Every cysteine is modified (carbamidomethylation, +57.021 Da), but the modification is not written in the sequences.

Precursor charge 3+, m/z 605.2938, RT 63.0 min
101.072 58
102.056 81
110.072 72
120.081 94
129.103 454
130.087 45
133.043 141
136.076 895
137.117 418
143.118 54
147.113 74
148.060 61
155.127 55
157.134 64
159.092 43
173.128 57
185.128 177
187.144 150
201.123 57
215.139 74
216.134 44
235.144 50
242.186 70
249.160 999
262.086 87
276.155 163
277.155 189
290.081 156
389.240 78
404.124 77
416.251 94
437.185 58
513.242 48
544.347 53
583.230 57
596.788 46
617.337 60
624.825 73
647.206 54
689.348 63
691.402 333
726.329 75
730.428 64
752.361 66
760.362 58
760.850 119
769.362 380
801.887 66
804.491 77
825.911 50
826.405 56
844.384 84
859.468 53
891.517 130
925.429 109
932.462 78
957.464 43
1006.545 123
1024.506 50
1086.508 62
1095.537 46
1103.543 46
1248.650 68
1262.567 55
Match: YICENQDSISSKLKE
P(correct): 99%
PTMs: only the fixed ones
Formula: C76H124N20O29S
Precursor error: +1.8 ppm
Matched intensity: 62%
Bond coverage: 11 of 14
Source protein: Albumin (ALB, P02768)
Location: 287-301
Organism: Homo sapiens
Explained peaks:
* 148.060 = y1 +E
* 276.155 = y2 +K
* 389.240 = y3 +L
* 691.402 = y6 +SSK
* 804.491 = y7 +I
* 891.517 = y8 +S
* 1006.545 = y9 +D
* 1248.650 = y11 +NQ
* 624.825 = y11(2+)
* 689.348 = y12(2+) +E
* 769.362 = y13(2+) +C
* 513.242 = y13(3+)
* 825.911 = y14(2+) +I
* 277.155 = b2 +YI
* 437.185 = b3 +C
* 760.362 = y13-18(2+)
* 760.850 = b13-18(2+)
* 249.160 = a2
* 173.128 = internal SI-28
* 201.123 = internal SI
* 216.134 = internal SK
* 242.186 = internal KL
* 262.086 = internal CE-28
* 290.081 = internal CE
* 404.124 = internal CEN
* 416.251 = internal ISSK
* 101.072 = imm Q
* 102.056 = imm E
* 133.043 = imm C(cam)
* 136.076 = imm Y
* 826.405 = y14(2+) 13C

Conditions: The sample derives from Homo sapiens. Recorded for this sample: material: prostate tissue, FFPE radical prostatectomy; extract: whole cell protein extract, FASP digest; method: super-SILAC spike-in, SAX fractionation, Q Exactive. Precursor fragmentation: HCD.